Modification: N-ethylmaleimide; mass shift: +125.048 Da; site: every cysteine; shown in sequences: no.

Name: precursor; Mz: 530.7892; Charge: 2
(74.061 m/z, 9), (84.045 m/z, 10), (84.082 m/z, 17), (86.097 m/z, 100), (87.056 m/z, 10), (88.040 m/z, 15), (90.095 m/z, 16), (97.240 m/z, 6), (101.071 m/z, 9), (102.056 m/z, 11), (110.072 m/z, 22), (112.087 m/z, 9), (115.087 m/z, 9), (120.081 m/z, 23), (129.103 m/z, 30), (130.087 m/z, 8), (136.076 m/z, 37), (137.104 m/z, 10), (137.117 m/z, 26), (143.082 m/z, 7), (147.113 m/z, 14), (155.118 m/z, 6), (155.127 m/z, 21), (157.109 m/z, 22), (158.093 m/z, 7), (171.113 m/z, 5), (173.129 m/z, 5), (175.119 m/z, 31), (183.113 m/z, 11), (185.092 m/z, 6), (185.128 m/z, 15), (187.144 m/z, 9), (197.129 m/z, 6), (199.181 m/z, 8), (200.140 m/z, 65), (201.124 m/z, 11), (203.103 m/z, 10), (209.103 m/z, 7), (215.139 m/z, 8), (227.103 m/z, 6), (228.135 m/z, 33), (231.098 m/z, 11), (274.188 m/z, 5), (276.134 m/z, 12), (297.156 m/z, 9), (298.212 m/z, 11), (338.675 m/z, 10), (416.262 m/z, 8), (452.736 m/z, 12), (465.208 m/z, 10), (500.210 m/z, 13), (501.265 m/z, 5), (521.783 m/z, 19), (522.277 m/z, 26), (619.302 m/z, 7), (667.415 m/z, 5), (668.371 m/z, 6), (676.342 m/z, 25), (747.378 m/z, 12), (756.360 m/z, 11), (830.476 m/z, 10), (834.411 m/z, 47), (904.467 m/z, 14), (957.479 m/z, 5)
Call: no confident match

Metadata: Organism(s): Drosophila melanogaster. Sample conditions: strain: S2R+; material: cells; silac mix: Hakai knockdown (heavy) vs lacZ control knockdown (light), forward. Protein digestion was performed with trypsin. Which instrument and fragmentation? Q Exactive Plus and HCD.